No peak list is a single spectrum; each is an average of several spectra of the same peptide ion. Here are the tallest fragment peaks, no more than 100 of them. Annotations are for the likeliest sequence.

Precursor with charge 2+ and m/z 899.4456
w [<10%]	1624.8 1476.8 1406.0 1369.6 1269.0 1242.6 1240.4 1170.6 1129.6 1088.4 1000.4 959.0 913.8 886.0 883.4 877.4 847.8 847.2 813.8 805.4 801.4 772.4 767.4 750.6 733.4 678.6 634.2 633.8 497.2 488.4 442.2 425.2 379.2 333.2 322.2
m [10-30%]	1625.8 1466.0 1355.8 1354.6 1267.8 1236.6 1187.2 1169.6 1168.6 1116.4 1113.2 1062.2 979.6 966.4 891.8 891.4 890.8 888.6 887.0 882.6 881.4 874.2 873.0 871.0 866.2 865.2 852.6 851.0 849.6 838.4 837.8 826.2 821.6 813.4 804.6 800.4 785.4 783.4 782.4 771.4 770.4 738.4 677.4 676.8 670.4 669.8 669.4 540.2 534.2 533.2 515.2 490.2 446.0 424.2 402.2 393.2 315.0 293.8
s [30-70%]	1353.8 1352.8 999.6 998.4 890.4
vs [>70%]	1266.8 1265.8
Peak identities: 322.2 = y2 +FR, 393.2 = y3 +A, 540.2 = y4 +F, 770.4 = y6 +TE, 998.4 = y8 +VE, 1168.6 = y10 +GI, 1265.8 = y11 +P, 633.8 = y11^2, 1352.8 = y12 +S, 733.4 = y13^2 +I, 1625.8 = y14 +C[+57.0215], 813.4 = y14^2, 333.2 = b3 +ATC[+57.0215], 533.2 = b5 +IS, 800.4 = b8 +PGI, 1129.6 = b11 +VET, 1476.8 = b14 +EFA, 315.0 = b3-18, 515.2 = b5-18, 782.4 = b8-18, 669.4 = y5 or b7-18, 881.4 = b9-18 or y7-18, 890.4 = precursor-18^2, 771.4 = y6 iso1, 783.4 = b8-18 iso1, 801.4 = b8 iso1, 999.6 = y8 iso1, 1169.6 = y10 iso1, 1266.8 = y11 iso1, 1353.8 = y12 iso1
Candidate: ATC[+57.0215]ISPGIVETEFAFR - 0.99
Chemical formula: C80H124N20O25S
Theoretical neutral mass: 1796.8767 Da
Bonds covered: 11 of 15

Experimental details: Taxon: Danio rerio. Frag. method: CID. MS2 resolution: low (0.5 m/z tolerance).